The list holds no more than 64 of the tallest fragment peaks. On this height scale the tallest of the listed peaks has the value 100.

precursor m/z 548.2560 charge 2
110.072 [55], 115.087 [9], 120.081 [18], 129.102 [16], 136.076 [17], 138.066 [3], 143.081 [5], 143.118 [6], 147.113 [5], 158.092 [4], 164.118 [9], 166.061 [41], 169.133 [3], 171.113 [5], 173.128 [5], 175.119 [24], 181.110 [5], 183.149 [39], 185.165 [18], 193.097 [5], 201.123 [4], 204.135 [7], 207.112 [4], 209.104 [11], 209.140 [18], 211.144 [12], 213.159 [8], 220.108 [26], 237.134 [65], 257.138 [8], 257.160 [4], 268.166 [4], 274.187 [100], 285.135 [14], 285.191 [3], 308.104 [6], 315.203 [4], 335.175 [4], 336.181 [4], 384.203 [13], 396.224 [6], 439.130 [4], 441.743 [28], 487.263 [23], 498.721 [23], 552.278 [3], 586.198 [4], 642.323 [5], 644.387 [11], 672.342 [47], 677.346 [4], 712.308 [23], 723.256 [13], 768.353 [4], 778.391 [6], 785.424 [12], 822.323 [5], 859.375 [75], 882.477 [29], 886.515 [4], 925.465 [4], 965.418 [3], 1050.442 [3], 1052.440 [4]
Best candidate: VHFC[Carbamidomethyl]YDVR
Posterior probability: 99%
PTMs: carbamidomethylation on C4; Theoretical neutral mass: 1094.4967 Da; Precursor mass error: +0.6 ppm; Share of listed intensity explained: 51%; From protein: Osmosensitive cation channel TMEM63C (TMEM63C, Q9P1W3); Location: 253-260; Taxon: Homo sapiens; Stretches of unproven order: Y5-D6
Peak labels: {"110.072": "Imm-H", "120.081": "Imm-F", "136.076": "Imm-Y", "158.092": "y1-NH3", "175.119": "y1", "209.140": "a2", "237.134": "b2", "257.138": "HF-CO internal", "257.160": "y2-NH3", "274.187": "y2", "285.135": "HF internal", "308.104": "FC[Carbamidomethyl] internal", "384.203": "b3", "439.130": "C[Carbamidomethyl]YD internal", "498.721": "y7^2", "552.278": "y4", "586.198": "FC[Carbamidomethyl]YD internal", "712.308": "y5", "822.323": "b6", "859.375": "y6"}

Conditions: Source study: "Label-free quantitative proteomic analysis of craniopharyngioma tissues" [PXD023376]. Sampled organism(s): Homo sapiens. Recorded for this sample: material: tumor tissue; clinical group: adamantinomatous craniopharyngioma. Enzyme: trypsin. These are HCD spectra acquired on Q Exactive Plus.